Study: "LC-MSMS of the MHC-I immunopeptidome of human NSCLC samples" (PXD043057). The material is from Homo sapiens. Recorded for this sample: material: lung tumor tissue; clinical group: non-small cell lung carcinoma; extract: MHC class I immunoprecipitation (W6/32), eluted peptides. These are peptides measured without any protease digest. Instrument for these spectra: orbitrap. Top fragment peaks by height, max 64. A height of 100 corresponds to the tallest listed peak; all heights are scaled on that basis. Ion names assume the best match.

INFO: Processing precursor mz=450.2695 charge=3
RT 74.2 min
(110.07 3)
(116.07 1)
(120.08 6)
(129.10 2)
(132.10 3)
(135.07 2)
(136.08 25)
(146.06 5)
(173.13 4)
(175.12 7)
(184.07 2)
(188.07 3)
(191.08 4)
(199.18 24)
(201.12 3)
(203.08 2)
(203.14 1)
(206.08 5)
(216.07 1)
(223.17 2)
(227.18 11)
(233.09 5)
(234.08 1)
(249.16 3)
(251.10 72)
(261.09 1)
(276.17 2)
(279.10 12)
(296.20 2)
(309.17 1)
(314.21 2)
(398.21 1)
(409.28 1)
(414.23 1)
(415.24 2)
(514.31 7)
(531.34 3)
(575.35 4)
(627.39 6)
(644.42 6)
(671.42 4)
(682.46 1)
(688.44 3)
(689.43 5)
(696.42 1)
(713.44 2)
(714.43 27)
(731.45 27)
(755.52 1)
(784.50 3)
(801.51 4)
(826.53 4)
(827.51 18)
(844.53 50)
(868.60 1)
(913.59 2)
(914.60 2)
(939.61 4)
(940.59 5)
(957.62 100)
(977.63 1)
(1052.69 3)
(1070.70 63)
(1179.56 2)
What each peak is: 136.08 -> imm Y, 173.13 -> internal LS-CO, 175.12 -> y(1), 199.18 -> internal IL-CO, 201.12 -> internal LS, 227.18 -> internal IL, 251.10 -> a(2), 261.09 -> b(2)-H2O, 276.17 -> y(2), 279.10 -> b(2), 296.20 -> internal LLS-H2O, 314.21 -> internal LLS, 415.24 -> y(3)-NH3, 514.31 -> y(4)-NH3, 531.34 -> y(4), 627.39 -> y(5)-NH3, 644.42 -> y(5), 713.44 -> y(6)-H2O, 714.43 -> y(6)-NH3, 731.45 -> y(6), 826.53 -> y(7)-H2O, 827.51 -> y(7)-NH3, 844.53 -> y(7), 939.61 -> y(8)-H2O, 940.59 -> y(8)-NH3, 957.62 -> y(8), 1052.69 -> y(9)-H2O, 1070.70 -> y(9)
Best match: DYILLSLVRTR
Estimated confidence: 99%
Chemical formula: C61H105N17O17 | Monoisotopic mass: 1347.7874 Da | Precursor mass error: -0.6 ppm | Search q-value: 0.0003 | From protein: RNA helicase aquarius (AQR, O60306) | Protein positions: 1269-1279 | Precursor neutral mass: 1347.787 Da | Residues whose order the peaks leave open: D1-Y2, V8-R9